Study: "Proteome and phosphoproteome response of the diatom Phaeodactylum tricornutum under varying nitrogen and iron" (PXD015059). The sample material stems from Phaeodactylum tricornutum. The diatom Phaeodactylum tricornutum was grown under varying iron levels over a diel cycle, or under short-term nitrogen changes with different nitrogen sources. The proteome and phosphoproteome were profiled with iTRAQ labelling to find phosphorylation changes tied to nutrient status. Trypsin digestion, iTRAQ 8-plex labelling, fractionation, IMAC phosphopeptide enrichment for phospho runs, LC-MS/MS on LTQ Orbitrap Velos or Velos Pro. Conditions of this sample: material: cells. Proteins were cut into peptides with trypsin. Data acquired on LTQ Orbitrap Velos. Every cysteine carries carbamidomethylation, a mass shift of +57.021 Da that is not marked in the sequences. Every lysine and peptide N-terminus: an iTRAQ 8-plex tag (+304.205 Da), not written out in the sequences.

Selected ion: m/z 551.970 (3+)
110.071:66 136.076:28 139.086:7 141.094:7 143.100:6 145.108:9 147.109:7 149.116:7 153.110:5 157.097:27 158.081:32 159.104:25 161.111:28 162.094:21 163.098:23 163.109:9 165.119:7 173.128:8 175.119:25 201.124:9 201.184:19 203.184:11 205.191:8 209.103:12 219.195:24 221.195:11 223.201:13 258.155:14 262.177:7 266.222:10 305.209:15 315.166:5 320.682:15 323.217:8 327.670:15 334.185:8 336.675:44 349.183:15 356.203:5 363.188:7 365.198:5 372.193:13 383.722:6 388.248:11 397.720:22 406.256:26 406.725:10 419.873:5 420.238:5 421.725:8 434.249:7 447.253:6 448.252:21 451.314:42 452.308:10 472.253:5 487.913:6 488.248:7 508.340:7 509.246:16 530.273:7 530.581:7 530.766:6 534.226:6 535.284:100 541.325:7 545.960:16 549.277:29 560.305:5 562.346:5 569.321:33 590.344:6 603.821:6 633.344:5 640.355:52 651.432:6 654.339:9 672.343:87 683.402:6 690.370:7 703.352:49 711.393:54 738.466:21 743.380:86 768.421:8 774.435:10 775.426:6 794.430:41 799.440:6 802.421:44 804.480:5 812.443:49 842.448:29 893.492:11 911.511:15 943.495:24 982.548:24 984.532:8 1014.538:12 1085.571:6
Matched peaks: 175.119 (y1); 349.183 (y3); 448.252 (y4); 535.284 (y5); 672.343 (y6); 336.675 (y6++); 743.380 (y7); 372.193 (y7++); 842.448 (y8); 421.725 (y8++); 943.495 (y9); 472.253 (y9++); 1014.538 (y10); 1085.571 (y11); 406.256 (b1); 569.321 (b2); 640.355 (b3); 711.393 (b4); 812.443 (b5); 911.511 (b6); 982.548 (b7); 560.305 (b8++); 603.821 (b9++); 654.339 (y6-H2O); 327.670 (y6-H2O++); 363.188 (y7-H2O++); 794.430 (b5-H2O); 893.492 (b6-H2O); 541.325 (a2); 683.402 (a4); 545.960 (precursor-H2O+++); 173.128 (internal TV-CO); 201.124 (internal TV); 209.103 (internal AH); 110.071 (H immonium); 136.076 (Y immonium)
Peptide call: TYAATVAHSVSSR (confidence 0.99)
Elemental formula: C64[13C]7H116N21[15N]O23; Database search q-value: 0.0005; From protein: 60S ribosomal protein L32 (PTTT1_LOCUS40310, A0A8J9X6K8)